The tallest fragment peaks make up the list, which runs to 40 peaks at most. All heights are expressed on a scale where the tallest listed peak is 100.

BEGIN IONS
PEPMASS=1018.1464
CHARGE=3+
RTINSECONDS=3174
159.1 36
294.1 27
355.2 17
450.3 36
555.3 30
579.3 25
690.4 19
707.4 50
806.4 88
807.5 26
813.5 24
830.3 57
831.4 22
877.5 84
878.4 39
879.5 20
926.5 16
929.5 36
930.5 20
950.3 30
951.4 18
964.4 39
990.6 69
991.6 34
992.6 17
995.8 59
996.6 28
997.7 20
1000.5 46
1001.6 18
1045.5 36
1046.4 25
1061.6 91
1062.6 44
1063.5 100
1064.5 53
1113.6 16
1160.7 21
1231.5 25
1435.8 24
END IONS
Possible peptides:
1. IASFDDADEVPAWAEGW[+31.9898]VALAVQEGVM[+15.9949]K: very low, 35%
2. IASFDDADEVPAW[+31.9898]AEGWVALAVQEGVM[+15.9949]K: very low, 5%
The site of the modification is ambiguous.
Ion assignments (first sequence): {"y2+ +M[+15.9949]K": 294.1, "y4+ +GV": 450.3, "y5+ +E": 579.3, "y6+ +Q": 707.4, "y7+ +V": 806.4, "y8+ +A": 877.5, "y9+ +L": 990.6, "y10+ +A": 1061.6, "y11+ +V": 1160.7, "y13+ +GW[+31.9898]": 1435.8, "y18++": 995.8, "b9+": 964.4, "b10+ +V": 1063.5, "b12+ +PA": 1231.5, "y6-NH3+": 690.4, "W immonium": 159.1, "y7+ M+1": 807.5, "y8+ M+1": 878.4, "y9+ M+1": 991.6, "y10+ M+1": 1062.6, "b10+ M+1": 1064.5}

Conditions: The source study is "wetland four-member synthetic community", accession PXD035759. Conditions of this sample: organism: Ruminiclostridium cellulolyticum + Desulfovibrio vulgaris + Methanospirillum hungatei + Methanosaeta concilii; strain: H10 + Hildenborough + JF-1 + GP6; material: cells (quad-culture cell pellet); medium: modified VM medium with 10 g/L cellulose. Cleaved with trypsin. The spectra come from LTQ Orbitrap Elite, and fragmentation was by HCD. Fragments were measured at unit resolution, so match them within 0.5 m/z.